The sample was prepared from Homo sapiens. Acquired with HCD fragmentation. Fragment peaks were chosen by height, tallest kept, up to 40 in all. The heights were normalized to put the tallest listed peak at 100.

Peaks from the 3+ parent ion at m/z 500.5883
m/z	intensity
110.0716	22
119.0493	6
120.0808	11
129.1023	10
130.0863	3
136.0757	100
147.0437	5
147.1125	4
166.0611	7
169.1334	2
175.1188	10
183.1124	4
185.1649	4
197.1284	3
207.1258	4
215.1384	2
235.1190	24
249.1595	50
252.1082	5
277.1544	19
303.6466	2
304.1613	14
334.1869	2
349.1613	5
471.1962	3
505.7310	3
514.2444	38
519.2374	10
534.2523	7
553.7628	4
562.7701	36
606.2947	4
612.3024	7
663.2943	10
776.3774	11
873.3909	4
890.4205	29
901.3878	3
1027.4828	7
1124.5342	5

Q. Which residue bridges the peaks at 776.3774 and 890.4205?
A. That is a gap of 114.0431, so it matches asparagine (N) (residue mass 114.0429).

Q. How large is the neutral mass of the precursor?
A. Evaluating 3 × (m/z − 1.00728) gives 1498.743 Da.

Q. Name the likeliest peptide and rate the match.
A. YLVPHNLETEER (0.99)

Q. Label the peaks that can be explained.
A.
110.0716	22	immonium H
119.0493	6	unassigned
120.0808	11	unassigned
129.1023	10	unassigned
130.0863	3	unassigned
136.0757	100	immonium Y
147.0437	5	unassigned
147.1125	4	unassigned
166.0611	7	unassigned
169.1334	2	int(VP-CO)
175.1188	10	y1
183.1124	4	unassigned
185.1649	4	unassigned
197.1284	3	int(VP)
207.1258	4	int(PH-CO)
215.1384	2	unassigned
235.1190	24	int(PH)
249.1595	50	a2
252.1082	5	int(HN)
277.1544	19	b2
303.6466	2	unassigned
304.1613	14	y2
334.1869	2	int(VPH)
349.1613	5	int(PHN)
471.1962	3	unassigned
505.7310	3	y8-NH3++
514.2444	38	y8++
519.2374	10	unassigned
534.2523	7	y4
553.7628	4	y9-H2O++
562.7701	36	y9++
606.2947	4	unassigned
612.3024	7	y10++
663.2943	10	y5
776.3774	11	y6
873.3909	4	y7-NH3
890.4205	29	y7
901.3878	3	unassigned
1027.4828	7	y8
1124.5342	5	y9

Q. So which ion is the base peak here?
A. m/z 136.0757 is identified as immonium Y, representing the immonium ion of tyrosine.

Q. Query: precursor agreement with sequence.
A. Theory gives m/z 500.5878; the error is then +1.0 ppm.

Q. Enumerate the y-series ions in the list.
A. y1, y2, y4, y5, y6, y7, y8, y9 and y10.